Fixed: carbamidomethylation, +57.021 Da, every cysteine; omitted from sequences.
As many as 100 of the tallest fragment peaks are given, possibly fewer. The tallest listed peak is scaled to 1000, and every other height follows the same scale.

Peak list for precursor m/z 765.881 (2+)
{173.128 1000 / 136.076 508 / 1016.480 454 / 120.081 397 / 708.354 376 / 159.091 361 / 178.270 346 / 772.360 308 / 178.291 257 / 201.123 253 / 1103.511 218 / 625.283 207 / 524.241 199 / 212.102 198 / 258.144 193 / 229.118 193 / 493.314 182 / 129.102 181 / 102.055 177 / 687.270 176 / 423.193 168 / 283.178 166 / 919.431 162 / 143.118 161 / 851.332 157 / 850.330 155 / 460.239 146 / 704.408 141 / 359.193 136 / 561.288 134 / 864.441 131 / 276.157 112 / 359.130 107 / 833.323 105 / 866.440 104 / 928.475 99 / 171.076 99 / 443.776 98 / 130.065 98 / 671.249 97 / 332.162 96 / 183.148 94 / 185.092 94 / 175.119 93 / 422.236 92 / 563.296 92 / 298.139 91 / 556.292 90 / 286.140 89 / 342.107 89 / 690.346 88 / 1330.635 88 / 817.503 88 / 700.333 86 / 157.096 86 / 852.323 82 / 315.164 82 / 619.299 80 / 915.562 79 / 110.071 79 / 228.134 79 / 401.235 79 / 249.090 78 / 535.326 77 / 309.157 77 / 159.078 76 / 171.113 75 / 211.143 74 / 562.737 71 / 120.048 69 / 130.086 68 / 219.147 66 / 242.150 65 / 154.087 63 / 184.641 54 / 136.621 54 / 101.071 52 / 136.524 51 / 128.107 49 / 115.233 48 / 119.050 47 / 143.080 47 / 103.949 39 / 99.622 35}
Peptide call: SIGGLSPFSEYAFR, probability 99%
Formula: C71H103N17O21
Calculated mass: 1529.7514 Da
Cleavages seen: 8 of 13
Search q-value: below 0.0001
Protein match: Receptor-type tyrosine-protein phosphatase F (PTPRF, P10586)
Protein positions: 375-388
Organism: Homo sapiens
Order taken from the database: S1-I2, S9-F13
Peak annotations:
175.12  y1
772.36  y6
919.43  y7
1016.48  y8
1103.51  y9
1330.64  y12
201.12  b2
258.14  b3
315.16  b4
173.13  a2
228.13  internal IGG
332.16  internal SPF
102.06  E immonium
120.08  F immonium
136.08  Y immonium

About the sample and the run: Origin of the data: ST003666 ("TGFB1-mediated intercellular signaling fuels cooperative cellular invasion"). The sample analysed here came from Homo sapiens. Experimental condition: material: conditioned medium; strain: leader subpopulation. The proteins were cleaved with trypsin. The instrument in this experiment was Thermo Orbitrap Fusion Lumos Tribrid; ions were fragmented by HCD.